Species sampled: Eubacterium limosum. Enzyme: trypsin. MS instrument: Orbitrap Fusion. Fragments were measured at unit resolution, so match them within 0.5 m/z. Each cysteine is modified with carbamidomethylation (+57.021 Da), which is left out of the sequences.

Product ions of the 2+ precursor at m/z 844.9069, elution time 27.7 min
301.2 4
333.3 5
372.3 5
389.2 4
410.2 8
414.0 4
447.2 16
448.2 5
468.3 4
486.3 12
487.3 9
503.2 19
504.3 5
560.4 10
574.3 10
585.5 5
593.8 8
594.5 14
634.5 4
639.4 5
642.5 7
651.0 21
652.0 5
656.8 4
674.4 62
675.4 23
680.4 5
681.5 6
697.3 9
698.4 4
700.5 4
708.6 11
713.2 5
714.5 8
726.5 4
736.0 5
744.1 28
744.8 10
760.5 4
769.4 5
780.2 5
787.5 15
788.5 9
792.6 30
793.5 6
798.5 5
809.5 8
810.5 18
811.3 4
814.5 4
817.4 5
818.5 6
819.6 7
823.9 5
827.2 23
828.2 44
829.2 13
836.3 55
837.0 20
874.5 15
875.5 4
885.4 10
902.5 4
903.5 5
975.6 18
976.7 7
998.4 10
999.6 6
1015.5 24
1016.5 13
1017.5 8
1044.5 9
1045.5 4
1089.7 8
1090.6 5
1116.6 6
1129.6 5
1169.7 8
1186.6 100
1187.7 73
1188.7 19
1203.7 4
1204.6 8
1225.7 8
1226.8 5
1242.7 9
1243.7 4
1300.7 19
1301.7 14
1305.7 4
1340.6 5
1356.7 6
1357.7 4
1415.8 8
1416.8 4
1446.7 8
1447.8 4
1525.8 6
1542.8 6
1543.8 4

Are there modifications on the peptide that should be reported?
No, there is none to report.

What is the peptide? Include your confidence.
AMADNPNMGINLNSVK
Probability: 0.99
Alternatives: none

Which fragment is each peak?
{"333.3": "y_3", "389.2": "b_4", "447.2": "y_4", "448.2": "y_4 iso1", "486.3": "b_5-NH3", "503.2": "b_5", "504.3": "b_5 iso1", "560.4": "y_5", "593.8": "y_11++", "651.0": "y_12++", "674.4": "y_6", "675.4": "y_6 iso1", "697.3": "b_7-NH3", "698.4": "b_7-NH3 iso1", "708.6": "y_13++", "744.1": "y_14++", "787.5": "y_7", "788.5": "y_7 iso1", "809.5": "y_15++", "817.4": "a_8", "836.3": "prec-H2O++", "885.4": "b_9-NH3", "902.5": "b_9", "975.6": "y_9", "976.7": "y_9 iso1", "998.4": "b_10-NH3", "999.6": "b_10-NH3 iso1", "1015.5": "b_10", "1016.5": "b_10 iso1", "1089.7": "y_10", "1090.6": "y_10 iso1", "1129.6": "b_11", "1169.7": "y_11-NH3", "1186.6": "y_11", "1187.7": "y_11 iso1", "1225.7": "b_12-NH3", "1226.8": "b_12-NH3 iso1", "1242.7": "b_12", "1243.7": "b_12 iso1", "1300.7": "y_12", "1301.7": "y_12 iso1", "1356.7": "b_13", "1357.7": "b_13 iso1", "1415.8": "y_13", "1416.8": "y_13 iso1", "1542.8": "b_15", "1543.8": "b_15 iso1"}

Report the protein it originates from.
Hydrolase (B2M23_05780, A0AAC9W2F5), residues 60 to 75 (other genes whose proteins hold it: 1).

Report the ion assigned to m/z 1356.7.
m/z 1356.7 is assigned as b_13, that is, the first 13 residues (AMADNPNMGINLN), charge 1+.